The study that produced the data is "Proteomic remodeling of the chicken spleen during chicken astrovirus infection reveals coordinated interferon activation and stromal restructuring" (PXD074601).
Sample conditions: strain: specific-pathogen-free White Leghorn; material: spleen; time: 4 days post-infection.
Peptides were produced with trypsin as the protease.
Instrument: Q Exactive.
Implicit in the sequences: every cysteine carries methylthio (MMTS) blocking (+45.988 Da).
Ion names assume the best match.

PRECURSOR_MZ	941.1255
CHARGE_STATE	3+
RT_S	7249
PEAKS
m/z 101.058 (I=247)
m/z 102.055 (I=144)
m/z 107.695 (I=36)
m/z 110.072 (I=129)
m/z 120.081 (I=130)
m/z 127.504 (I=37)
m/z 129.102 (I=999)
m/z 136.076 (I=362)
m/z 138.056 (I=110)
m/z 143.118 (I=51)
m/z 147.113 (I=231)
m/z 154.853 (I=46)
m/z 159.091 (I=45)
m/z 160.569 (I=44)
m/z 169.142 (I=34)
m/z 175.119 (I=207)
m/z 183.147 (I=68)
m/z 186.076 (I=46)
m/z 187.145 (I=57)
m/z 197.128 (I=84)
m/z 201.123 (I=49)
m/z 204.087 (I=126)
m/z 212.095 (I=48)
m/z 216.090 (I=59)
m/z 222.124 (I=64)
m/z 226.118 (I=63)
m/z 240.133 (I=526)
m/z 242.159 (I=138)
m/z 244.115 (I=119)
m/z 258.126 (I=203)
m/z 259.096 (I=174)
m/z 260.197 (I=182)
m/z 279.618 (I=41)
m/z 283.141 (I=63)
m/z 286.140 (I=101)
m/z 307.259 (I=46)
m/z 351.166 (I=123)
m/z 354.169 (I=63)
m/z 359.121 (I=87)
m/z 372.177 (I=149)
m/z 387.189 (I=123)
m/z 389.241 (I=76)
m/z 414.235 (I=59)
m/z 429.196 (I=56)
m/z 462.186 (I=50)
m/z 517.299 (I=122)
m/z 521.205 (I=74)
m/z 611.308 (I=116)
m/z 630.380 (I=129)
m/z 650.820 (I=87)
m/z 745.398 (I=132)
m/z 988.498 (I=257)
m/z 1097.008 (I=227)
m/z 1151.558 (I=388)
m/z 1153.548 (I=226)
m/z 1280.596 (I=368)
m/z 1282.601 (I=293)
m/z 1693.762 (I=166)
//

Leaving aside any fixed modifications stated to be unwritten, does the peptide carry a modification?
No modification to report.

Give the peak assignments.
147.113 -> y(1) +K; 260.197 -> y(2) +I; 389.241 -> y(3) +E; 517.299 -> y(4) +Q; 630.380 -> y(5) +L; 988.498 -> y(8) +NED; 1151.558 -> y(9) +Y; 1280.596 -> y(10) +E; 1282.601 -> y(21)++; 387.189 -> b(3) +EKE; 650.820 -> b(11)++; 129.102 -> y(1)-H2O; 240.133 -> b(2)-H2O; 611.308 -> b(5)-H2O; 102.055 -> a(1); 286.140 -> internal-GDI; 354.169 -> internal-EEL-H2O; 359.121 -> internal-NED; 372.177 -> internal-EEL; 414.235 -> internal-LKGD; 136.076 -> Y immonium

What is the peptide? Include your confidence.
EKEELEELKGDIQEYNEDLQEIK
Chance of being right: 99%